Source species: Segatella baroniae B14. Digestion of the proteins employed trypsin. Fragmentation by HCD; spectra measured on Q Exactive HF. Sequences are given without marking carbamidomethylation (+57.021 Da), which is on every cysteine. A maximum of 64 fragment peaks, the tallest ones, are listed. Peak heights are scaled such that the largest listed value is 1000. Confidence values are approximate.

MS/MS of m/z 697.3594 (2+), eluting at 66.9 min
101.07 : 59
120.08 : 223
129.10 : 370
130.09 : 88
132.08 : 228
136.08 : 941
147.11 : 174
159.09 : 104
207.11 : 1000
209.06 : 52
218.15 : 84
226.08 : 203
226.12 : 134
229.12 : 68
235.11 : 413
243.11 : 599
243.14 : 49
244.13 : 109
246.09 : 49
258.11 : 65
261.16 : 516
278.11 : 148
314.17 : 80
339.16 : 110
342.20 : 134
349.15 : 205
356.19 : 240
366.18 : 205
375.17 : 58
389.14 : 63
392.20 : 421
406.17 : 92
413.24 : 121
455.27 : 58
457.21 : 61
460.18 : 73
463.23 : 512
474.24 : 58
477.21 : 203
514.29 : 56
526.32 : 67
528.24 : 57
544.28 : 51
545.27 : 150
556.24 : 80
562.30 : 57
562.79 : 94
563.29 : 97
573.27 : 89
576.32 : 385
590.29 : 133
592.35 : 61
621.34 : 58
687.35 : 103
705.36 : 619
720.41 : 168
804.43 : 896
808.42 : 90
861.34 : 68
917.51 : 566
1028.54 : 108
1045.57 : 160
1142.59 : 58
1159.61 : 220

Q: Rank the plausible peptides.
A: AYNQLVELAMNK 0.99

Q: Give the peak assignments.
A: 147.11 is y1 | 261.16 is y2 | 392.20 is y3 | 463.23 is y4 | 576.32 is y5 | 705.36 is y6 | 804.43 is y7 | 917.51 is y8 | 1045.57 is y9 | 1159.61 is y10 | 235.11 is b2 | 349.15 is b3 | 477.21 is b4 | 590.29 is b5 | 129.10 is y1-H2O | 130.09 is y1-NH3 | 244.13 is y2-NH3 | 375.17 is y3-NH3 | 687.35 is y6-H2O | 1028.54 is y9-NH3 | 514.29 is y9-H2O++ | 1142.59 is y10-NH3 | 460.18 is b4-NH3 | 573.27 is b5-NH3 | 207.11 is a2 | 562.30 is a5 | 229.12 is internal VE | 243.11 is internal NQ | 246.09 is internal MN | 278.11 is internal YN | 314.17 is internal ELA | 342.20 is internal LVE | 356.19 is internal NQL | 406.17 is internal YNQ | 413.24 is internal VELA | 101.07 is immonium Q | 136.08 is immonium Y

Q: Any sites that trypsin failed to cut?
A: Count: 0.